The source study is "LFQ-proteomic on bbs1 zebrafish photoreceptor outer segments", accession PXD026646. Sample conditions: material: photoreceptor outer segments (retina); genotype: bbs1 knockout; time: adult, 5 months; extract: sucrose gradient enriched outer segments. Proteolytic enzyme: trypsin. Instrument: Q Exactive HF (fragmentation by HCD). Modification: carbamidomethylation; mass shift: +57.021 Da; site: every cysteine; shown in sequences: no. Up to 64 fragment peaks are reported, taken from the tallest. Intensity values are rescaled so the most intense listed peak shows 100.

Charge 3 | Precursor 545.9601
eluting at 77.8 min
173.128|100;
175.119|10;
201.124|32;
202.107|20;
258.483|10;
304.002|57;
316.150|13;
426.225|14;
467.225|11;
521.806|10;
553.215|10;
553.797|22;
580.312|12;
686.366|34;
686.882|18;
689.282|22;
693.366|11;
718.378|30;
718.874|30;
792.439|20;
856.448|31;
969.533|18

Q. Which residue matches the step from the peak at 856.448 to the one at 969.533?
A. The spacing comes out at 113.085. That corresponds to leucine or isoleucine (L/I), residue mass 113.084.

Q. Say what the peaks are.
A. {"y1 +R": 175.119, "y3 +HN": 426.225, "y7": 856.448, "y8 +I": 969.533, "y9^2 +H": 553.797, "y12^2 +DLT": 718.378, "b2 +SL": 201.124, "b3 +D": 316.150, "a2": 173.128, "DLTH internal": 467.225, "y12^2 13C": 718.874}

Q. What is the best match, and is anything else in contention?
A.
1) SLDLTHIVAM(ox)IHNR	99%